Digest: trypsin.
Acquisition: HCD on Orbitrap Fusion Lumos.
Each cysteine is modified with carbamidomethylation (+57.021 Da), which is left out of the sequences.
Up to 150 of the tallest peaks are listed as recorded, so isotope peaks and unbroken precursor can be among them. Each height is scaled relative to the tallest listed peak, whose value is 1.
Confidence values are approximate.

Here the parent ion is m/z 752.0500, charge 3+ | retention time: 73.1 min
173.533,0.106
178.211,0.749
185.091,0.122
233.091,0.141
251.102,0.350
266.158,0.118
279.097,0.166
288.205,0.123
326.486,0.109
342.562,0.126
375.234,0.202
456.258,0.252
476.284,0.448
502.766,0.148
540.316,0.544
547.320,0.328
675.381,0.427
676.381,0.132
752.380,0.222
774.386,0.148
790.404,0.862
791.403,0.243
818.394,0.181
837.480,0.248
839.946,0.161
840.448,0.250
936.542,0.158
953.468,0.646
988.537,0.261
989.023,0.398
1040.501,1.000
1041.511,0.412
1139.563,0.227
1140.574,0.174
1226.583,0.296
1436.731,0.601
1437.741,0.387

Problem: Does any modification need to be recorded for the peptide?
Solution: Yep: a diglycine remnant of ubiquitin on K6.

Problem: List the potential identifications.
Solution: YDPSLK[GG]PLSVSYDQATSLR (confident)

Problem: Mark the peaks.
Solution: internal PS 185.091 | a2 251.102 | b2 279.097 | y2 288.205 | y3 375.234 | y4 476.284 | internal PSLK[GG] 540.316 | y5 547.320 | y6 675.381 | y6 13C 676.381 | y7 790.404 | y7 13C 791.403 | b6 818.394 | y14++ 839.946 | y14++ 13C 840.448 | y8 953.468 | y17++ 988.537 | y9 1040.501 | y9 13C 1041.511 | y10 1139.563 | y10 13C 1140.574 | y11 1226.583 | y13 1436.731 | y13 13C 1437.741

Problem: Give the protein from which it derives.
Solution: Carbonic anhydrase 2 (CA2, P00918), residues 40 to 58.

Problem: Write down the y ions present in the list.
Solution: y2, y3, y4, y5, y6, y7, y8, y9, y10, y11, y13, y14 and y17.

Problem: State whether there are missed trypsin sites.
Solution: No missed cleavages.

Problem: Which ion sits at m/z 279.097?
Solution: The identity of the m/z 279.097 peak is b2: the first 2 residues (YD), charge 1+.